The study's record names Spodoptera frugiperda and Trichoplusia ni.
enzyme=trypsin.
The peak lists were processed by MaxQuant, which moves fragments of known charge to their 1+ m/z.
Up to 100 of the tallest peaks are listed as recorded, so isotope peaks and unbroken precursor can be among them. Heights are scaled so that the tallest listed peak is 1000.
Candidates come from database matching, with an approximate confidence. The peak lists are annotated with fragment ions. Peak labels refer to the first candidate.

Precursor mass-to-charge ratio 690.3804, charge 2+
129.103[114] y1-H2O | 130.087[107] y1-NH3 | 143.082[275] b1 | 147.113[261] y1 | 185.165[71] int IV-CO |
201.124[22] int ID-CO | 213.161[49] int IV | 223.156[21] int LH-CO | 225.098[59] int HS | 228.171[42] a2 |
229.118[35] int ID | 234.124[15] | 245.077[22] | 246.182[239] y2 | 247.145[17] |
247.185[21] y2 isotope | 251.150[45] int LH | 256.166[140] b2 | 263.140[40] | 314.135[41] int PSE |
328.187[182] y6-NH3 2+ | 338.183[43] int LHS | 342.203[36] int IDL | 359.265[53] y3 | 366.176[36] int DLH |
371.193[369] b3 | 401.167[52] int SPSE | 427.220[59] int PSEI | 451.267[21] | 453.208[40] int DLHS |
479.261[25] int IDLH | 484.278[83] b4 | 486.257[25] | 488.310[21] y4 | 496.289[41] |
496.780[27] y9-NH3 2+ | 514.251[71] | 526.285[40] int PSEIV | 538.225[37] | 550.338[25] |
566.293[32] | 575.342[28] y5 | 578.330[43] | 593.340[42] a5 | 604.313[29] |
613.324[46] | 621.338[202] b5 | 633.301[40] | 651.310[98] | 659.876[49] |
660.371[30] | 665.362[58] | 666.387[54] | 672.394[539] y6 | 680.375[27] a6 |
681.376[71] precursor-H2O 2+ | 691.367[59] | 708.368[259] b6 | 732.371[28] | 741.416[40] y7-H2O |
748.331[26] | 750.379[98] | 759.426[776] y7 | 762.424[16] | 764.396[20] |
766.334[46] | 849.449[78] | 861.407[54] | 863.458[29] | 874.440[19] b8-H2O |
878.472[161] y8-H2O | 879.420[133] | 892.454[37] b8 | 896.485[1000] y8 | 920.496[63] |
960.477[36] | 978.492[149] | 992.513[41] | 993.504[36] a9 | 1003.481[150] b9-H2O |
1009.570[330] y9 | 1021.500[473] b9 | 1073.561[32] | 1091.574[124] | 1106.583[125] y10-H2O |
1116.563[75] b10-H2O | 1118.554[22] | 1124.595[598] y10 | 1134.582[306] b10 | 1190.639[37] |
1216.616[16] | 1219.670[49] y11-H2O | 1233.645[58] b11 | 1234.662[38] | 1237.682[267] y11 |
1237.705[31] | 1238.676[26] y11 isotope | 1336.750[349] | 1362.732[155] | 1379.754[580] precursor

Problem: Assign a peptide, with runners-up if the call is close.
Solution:
1. [Carbamyl]-VIDLHSPSEIVK (prob. 0.90)

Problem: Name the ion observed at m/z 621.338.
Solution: The identity of the m/z 621.338 peak is b5: the first 5 residues (VIDLH), charge 1+.